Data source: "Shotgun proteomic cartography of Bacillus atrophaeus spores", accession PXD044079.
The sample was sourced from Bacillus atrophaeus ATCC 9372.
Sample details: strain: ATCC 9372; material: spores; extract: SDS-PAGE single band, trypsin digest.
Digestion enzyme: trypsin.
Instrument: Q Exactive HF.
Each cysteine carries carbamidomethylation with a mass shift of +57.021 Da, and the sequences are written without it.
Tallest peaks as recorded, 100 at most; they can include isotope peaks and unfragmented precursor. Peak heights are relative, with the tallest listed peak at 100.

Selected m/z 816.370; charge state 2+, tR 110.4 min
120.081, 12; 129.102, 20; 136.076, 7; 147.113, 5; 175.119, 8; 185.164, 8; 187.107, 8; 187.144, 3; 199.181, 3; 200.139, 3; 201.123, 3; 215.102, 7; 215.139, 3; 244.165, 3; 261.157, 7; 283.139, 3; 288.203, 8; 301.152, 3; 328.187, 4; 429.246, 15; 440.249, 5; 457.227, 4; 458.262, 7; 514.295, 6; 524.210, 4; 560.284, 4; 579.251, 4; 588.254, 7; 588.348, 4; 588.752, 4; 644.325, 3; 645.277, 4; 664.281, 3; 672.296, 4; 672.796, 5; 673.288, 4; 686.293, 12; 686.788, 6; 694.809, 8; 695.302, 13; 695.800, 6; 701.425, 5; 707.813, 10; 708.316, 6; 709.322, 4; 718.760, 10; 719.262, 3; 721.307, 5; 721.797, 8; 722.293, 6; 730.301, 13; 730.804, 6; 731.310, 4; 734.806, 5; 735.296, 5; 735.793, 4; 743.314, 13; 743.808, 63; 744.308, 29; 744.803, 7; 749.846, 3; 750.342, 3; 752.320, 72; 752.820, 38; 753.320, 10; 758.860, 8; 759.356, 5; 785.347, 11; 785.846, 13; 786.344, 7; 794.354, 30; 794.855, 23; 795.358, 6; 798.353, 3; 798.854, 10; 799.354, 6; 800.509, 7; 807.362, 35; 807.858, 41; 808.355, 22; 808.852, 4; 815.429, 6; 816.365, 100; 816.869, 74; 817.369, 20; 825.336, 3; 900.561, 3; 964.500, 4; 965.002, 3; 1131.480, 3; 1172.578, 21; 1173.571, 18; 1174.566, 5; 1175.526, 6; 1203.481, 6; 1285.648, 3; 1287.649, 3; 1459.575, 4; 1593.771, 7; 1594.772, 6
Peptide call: DVIEYALTEMPANK and a calcium ion in place of two protons (+37.947 Da), position not fixed by the fragments [0.90]
Protein match: Spore peptidoglycan hydrolase (BATR1942_18690, A0ABN3ZFU9)
Protein positions: 297-310
Organism: Bacillus atrophaeus
Precursor neutral mass: 1630.725 Da
Peak identities: 147.113 = y1 | 261.157 = y2 | 429.246 = y4 | 560.284 = y5 | 1175.526 = y10 | 588.254 = y10++ | 758.860 = y13++ | 215.102 = b2 | 328.187 = b3 | 457.227 = b4 | 1203.481 = b10 | 129.102 = y1-H2O | 579.251 = y10-H2O++ | 749.846 = y13-H2O++ | 750.342 = y13-NH3++ | 187.107 = a2 | 807.362 = prec-H2O++ | 807.858 = prec-NH3++ | 816.365 = prec++ | 283.139 = internal PAN | 136.076 = imm Y | 588.752 = y10++ M+1 | 759.356 = y13++ M+1 | 808.355 = prec-NH3++ M+1 | 808.852 = prec-NH3++ M+2 | 816.869 = prec++ M+1 | 817.369 = prec++ M+2